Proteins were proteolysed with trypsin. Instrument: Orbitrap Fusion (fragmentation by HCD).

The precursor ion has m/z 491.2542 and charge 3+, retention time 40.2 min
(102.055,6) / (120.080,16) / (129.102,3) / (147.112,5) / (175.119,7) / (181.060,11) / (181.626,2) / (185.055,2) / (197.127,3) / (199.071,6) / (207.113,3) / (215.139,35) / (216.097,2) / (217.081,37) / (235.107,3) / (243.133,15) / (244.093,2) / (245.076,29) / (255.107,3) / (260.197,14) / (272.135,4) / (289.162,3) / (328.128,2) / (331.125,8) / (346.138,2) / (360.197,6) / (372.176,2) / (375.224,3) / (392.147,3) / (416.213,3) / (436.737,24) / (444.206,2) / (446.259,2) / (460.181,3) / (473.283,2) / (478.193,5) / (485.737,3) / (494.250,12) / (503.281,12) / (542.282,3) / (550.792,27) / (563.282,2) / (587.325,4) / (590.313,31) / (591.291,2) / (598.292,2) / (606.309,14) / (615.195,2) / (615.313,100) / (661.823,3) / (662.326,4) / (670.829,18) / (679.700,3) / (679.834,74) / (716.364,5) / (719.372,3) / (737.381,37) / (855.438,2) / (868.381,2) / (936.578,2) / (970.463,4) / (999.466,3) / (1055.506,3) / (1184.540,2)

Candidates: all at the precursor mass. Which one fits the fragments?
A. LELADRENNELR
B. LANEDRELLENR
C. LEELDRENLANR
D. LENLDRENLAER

It's C: LEELDRENLANR. b and y ions that find a matching peak: 7 for A, 3 for B, 14 for C and 4 for D.

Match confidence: firm, 99%
Peak assignments: 102.055 is imm. E, 175.119 is y1, 215.139 is a2, 216.097 is internal EN-CO, 243.133 is b2, 244.093 is internal EN, 272.135 is y2-NH3, 289.162 is y2, 360.197 is y3, 372.176 is b3, 436.737 is y7++, 473.283 is y4, 485.737 is y8-NH3++, 494.250 is y8++, 542.282 is y9-NH3++, 550.792 is y9++, 587.325 is y5, 606.309 is y10-H2O++, 615.313 is y10++, 670.829 is y11-H2O++, 679.834 is y11++, 716.364 is y6, 855.438 is y7-NH3, 970.463 is y8-NH3, 999.466 is b8